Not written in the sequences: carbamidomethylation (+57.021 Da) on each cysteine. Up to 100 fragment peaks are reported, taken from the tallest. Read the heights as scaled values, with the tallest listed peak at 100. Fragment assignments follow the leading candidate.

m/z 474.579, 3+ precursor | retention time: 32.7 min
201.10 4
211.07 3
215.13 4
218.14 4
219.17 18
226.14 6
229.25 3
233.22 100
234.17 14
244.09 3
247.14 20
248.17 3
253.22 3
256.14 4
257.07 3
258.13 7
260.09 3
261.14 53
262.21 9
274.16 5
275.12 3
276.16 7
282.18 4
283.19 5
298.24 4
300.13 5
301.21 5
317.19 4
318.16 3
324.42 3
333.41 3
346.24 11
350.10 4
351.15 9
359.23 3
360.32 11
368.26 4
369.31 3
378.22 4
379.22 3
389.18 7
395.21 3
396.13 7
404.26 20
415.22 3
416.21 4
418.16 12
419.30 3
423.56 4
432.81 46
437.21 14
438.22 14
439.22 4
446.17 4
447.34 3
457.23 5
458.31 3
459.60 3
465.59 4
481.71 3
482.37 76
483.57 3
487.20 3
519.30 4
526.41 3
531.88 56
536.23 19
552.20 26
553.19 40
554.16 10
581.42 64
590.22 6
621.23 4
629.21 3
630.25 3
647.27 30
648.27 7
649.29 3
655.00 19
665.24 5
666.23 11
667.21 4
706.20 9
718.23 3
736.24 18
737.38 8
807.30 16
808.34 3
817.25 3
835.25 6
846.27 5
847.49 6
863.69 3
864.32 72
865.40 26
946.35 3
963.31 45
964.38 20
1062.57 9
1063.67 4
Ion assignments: y3 +RDK at 418.16, y5 +GD at 590.22, y6 +G at 647.27, y7 +C at 807.30, y7^2 at 404.26, y8 +G at 864.32, y8^2 at 432.81, y9 +V at 963.31, y9^2 at 482.37, y10 +V at 1062.57, y10^2 at 531.88, y11^2 +V at 581.42, y12^2 +F at 655.00, b2 +LF at 261.14, b3 +V at 360.32, a2 at 233.22, y3 iso1 at 419.30, y6 iso1 at 648.27, y7 iso1 at 808.34, y8 iso1 at 865.40, y9 iso1 at 964.38, y10 iso1 at 1063.67
ID: LFVVVGCGGDRDK, probability 99%
Bonds covered: 9 of 12
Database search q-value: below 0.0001
From protein: UDP-N-acetylmuramoyl-L-alanyl-D-glutamate--2,6-diaminopimelate ligase (murE, Q03523)
Residues: 374-386
Taxon: Bacillus subtilis
Observed mass: 1420.715 Da
Residues the ladder does not order: G9-D10, R11-K13

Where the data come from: Source organism: Bacillus subtilis subsp. subtilis NCIB 3610 = ATCC 6051 = DSM 10. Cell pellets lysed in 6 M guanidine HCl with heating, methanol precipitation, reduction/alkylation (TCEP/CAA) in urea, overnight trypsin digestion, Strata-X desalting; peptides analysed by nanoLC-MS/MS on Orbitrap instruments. Sample details: strain: NCIB 3610; material: pellicle biofilm cells; time: 28 h. Digested with trypsin. The peptide ions were fragmented by HCD. Fragment m/z values are accurate only to about 0.5.